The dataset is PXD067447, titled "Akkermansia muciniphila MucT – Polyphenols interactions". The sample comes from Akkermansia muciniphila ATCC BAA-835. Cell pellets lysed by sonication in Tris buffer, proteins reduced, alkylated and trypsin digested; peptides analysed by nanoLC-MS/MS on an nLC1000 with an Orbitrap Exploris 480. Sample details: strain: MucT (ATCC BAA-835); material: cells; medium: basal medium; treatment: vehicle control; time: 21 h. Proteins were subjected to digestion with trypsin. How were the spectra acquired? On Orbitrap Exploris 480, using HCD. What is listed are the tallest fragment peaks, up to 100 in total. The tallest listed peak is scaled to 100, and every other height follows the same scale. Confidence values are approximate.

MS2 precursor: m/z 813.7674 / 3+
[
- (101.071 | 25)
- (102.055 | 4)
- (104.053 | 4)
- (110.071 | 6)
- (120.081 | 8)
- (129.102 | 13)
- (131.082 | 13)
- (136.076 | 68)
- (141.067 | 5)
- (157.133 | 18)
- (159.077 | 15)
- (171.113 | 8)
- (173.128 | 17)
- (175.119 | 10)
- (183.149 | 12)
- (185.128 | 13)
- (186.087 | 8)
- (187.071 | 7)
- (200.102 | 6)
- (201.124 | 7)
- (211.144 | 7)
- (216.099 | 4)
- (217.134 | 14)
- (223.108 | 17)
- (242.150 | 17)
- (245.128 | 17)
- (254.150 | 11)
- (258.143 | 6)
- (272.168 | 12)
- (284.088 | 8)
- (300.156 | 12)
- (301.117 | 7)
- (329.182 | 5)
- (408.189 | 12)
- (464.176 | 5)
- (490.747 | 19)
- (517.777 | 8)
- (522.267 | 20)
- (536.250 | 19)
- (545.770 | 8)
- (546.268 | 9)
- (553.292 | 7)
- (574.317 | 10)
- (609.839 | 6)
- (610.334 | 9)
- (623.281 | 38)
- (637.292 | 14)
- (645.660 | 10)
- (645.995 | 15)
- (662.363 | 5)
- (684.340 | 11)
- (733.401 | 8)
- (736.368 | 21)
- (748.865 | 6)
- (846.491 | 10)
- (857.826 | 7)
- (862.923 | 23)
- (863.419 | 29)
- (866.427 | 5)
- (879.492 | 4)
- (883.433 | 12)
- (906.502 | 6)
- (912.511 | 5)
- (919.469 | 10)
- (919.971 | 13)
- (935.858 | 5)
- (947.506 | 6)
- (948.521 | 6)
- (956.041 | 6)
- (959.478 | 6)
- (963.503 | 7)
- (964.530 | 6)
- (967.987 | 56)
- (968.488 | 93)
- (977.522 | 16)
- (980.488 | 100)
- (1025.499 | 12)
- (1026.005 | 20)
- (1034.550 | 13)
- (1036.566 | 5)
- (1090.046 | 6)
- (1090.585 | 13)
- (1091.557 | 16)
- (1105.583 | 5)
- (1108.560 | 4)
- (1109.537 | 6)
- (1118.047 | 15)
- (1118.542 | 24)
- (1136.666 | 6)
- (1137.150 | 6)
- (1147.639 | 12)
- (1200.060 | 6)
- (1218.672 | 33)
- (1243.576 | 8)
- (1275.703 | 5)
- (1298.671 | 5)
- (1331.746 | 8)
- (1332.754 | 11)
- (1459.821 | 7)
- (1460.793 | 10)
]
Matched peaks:
y3: 408.189
y5: 536.250
y6: 623.281
y7: 736.368
y8: 883.433
y9: 980.488
y9^2: 490.747
y10: 1108.560
b2: 185.128
b8: 733.401
b9: 846.491
b10: 977.522
b12: 1147.639
b12^2: 574.317
b13: 1218.672
b13^2: 609.839
b14: 1331.746
b15: 1459.821
y1-H2O: 129.102
y10-H2O^2: 545.770
y10-NH3^2: 546.268
y18-NH3^2: 963.503
b3-H2O: 254.150
a2: 157.133
int SGA: 216.099
int LGA: 242.150
int ISG: 258.143
int ISGA: 329.182
imm. Q: 101.071
imm. M: 104.053
imm. H: 110.071
imm. F: 120.081
b14+i: 1332.754
Hits:
1) AISPAGHVLMLGALQPFISGAC[Propionamide]SK | fair, 70%
Observed mass: 2438.280 Da